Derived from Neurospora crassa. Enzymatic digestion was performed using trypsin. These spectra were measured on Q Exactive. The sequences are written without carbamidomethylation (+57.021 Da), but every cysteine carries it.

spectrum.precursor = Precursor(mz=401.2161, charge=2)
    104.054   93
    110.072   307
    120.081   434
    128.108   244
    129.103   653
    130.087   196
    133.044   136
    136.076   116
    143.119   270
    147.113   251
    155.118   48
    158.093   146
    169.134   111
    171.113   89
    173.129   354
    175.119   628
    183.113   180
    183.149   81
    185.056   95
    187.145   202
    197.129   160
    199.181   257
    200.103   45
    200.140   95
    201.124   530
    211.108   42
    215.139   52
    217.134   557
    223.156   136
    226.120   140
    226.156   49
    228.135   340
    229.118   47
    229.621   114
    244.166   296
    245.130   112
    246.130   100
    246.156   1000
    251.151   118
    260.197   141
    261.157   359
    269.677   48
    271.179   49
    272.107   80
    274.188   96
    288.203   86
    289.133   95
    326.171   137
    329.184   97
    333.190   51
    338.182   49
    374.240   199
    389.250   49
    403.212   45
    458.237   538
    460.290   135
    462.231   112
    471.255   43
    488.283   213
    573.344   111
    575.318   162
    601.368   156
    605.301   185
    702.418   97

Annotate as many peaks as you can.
[(120.081, "Imm-F"), (158.093, "y1-NH3"), (169.134, "a2"), (175.119, "y1"), (197.129, "b2"), (229.621, "y4^2+"), (246.156, "y2"), (458.237, "y4"), (605.301, "y5")]

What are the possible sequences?
VPFPDAR (fairly high)

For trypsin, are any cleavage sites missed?
It has none.